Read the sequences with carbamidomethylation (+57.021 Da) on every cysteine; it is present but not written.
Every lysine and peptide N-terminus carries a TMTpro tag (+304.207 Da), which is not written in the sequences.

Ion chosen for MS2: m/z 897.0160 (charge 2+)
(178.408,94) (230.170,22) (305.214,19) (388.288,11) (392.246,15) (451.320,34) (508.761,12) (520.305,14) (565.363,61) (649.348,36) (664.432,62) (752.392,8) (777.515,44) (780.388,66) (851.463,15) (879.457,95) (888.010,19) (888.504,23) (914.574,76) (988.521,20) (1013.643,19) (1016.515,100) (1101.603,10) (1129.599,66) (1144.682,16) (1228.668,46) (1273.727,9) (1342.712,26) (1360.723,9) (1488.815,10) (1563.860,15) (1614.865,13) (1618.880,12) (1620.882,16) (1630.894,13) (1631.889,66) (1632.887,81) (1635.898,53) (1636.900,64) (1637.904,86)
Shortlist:
1) SQEMVHLVNK: 0.99
Mods: only the fixed ones; Calculated mass: 1792.0162 Da; Mass error: +0.7 ppm; Backbone bonds with an ion: 9 of 9; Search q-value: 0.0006; Protein match: CD44 antigen (CD44, P16070); Position in protein: 706-715; Measured neutral mass: 1792.017 Da; Order taken from the database: none
Annotated peaks: 305.214 = whole tag | 392.246 = b1 | 451.320 = y1 | 508.761 = b6++ | 520.305 = b2 | 565.363 = y2 | 649.348 = b3 | 664.432 = y3 | 752.392 = a4 | 777.515 = y4 | 780.388 = b4 | 851.463 = a5 | 879.457 = b5 | 888.010 = prec-H2O++ | 888.504 = prec-NH3++ | 914.574 = y5 | 988.521 = a6 | 1013.643 = y6 | 1016.515 = b6 | 1101.603 = a7 | 1129.599 = b7 | 1144.682 = y7 | 1228.668 = b8 | 1273.727 = y8 | 1342.712 = b9

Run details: Material from Homo sapiens was analysed. Recorded for this sample: strain: HCT116; material: cell lysate; extract: soluble fraction after 48-58 °C heat gradient; multiplexed treatments: water control, O-acetyl-ADP-ribose, ADP-ribose, nicotinamide, NAD, AMP (1 mM each). The proteins had been digested by trypsin. Instrument used: Orbitrap Fusion Lumos. Fragmentation used: HCD.